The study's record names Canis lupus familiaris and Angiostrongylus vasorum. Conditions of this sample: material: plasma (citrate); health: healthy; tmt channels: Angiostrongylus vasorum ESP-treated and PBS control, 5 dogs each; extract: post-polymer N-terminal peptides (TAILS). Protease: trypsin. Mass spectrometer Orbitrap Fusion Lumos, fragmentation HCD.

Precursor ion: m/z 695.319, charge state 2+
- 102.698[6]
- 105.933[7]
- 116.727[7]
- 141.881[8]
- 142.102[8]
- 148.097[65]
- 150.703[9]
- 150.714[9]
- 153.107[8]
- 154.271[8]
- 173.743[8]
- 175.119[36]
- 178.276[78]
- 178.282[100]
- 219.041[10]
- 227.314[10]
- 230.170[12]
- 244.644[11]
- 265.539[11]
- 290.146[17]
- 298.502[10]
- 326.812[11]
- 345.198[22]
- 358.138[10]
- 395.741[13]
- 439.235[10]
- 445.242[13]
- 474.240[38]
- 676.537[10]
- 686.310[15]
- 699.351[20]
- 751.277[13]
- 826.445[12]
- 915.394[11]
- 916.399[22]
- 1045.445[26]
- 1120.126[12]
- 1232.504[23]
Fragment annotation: y1+ 175.119; whole tag 230.170; b1+ 345.198; y3+ 439.235; precursor-H2O++ 686.310; y8+ 1045.445
Proposed peptides:
1. [TMT6plex]-DSC[Carbamidomethyl]FDPYTR - 25%